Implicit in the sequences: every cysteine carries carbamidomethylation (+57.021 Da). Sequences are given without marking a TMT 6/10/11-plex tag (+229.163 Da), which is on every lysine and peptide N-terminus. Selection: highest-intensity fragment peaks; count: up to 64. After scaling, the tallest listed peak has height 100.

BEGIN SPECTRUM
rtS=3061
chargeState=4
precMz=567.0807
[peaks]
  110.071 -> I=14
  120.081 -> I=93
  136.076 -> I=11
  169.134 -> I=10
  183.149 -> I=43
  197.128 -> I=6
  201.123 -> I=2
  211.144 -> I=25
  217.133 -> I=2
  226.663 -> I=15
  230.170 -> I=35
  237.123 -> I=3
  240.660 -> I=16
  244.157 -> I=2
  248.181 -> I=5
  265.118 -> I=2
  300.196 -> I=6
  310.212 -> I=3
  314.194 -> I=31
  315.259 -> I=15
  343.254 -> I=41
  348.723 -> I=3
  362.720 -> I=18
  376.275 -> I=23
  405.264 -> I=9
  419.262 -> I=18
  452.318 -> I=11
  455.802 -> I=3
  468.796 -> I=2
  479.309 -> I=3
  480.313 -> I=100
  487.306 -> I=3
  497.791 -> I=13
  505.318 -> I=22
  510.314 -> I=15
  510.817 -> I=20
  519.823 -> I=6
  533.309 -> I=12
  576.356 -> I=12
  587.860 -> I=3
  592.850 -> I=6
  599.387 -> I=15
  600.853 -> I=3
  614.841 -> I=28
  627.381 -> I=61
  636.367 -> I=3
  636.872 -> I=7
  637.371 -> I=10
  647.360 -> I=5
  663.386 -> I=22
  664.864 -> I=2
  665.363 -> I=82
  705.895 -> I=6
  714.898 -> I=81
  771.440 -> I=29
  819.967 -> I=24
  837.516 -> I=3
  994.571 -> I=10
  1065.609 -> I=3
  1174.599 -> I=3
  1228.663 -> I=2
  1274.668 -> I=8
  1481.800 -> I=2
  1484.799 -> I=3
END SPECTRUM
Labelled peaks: no ion series assigned
Leading candidate: none found

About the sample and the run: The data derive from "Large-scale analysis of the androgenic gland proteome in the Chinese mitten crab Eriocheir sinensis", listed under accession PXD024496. The biological source of the sample is Eriocheir sinensis. Sample details: material: androgenic gland. The peptides result from digestion with trypsin. Instrument: Q Exactive HF (fragmentation by HCD).